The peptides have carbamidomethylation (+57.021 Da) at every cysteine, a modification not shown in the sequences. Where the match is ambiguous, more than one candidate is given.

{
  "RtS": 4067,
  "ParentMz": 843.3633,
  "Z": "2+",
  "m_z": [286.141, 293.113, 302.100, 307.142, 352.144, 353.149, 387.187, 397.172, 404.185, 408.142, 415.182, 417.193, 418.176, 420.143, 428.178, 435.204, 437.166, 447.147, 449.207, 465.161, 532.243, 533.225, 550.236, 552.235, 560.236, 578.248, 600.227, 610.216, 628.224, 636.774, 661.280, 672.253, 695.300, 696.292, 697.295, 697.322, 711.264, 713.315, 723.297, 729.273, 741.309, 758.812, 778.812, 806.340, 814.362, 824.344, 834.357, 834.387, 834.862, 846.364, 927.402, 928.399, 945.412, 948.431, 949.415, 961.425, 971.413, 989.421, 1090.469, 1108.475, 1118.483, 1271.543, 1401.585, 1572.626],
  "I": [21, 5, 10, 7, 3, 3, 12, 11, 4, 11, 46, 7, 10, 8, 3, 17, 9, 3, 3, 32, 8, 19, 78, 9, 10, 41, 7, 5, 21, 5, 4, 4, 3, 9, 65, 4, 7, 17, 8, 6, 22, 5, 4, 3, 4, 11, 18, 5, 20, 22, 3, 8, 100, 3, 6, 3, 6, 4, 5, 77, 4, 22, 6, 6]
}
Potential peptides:
#1 IGDEYYTFFDQCK (confidence 99%)
Elemental formula: C77H104N16O25S
Calculated monoisotopic mass: 1684.7079 Da
Error: +2.4 ppm
Explained intensity: 78%
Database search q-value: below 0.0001
Measured neutral mass: 1684.712 Da
Ions assigned: 307.14 [y2], 435.20 [y3], 550.24 [y4], 697.30 [y5], 945.41 [y7], 1108.48 [y8], 1271.54 [y9], 1572.63 [y12], 286.14 [b3], 415.18 [b4], 578.25 [b5], 741.31 [b6], 989.42 [b8], 417.19 [y3-H2O], 418.18 [y3-NH3], 927.40 [y7-H2O], 928.40 [y7-NH3], 1090.47 [y8-H2O], 397.17 [b4-H2O], 560.24 [b5-H2O], 723.30 [b6-H2O], 824.34 [b7-H2O], 971.41 [b8-H2O], 1118.48 [b9-H2O], 387.19 [a4], 713.32 [a6], 961.43 [a8], 834.36 [parent-H2O^2+], 834.86 [parent-NH3^2+], 293.11 [int EY], 302.10 [int GDE], 408.14 [int DEY], 428.18 [int YYT], 465.16 [int GDEY]

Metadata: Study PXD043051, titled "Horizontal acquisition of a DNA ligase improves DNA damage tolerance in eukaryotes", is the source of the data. organism=Adineta vaga. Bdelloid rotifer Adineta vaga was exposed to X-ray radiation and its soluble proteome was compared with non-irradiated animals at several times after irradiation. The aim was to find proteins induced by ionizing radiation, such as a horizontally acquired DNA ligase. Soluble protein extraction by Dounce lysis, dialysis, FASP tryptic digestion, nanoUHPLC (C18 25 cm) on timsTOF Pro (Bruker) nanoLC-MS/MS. Experimental condition: material: whole animal soluble protein extract. Enzyme: trypsin. Instrument: timsTOF Pro.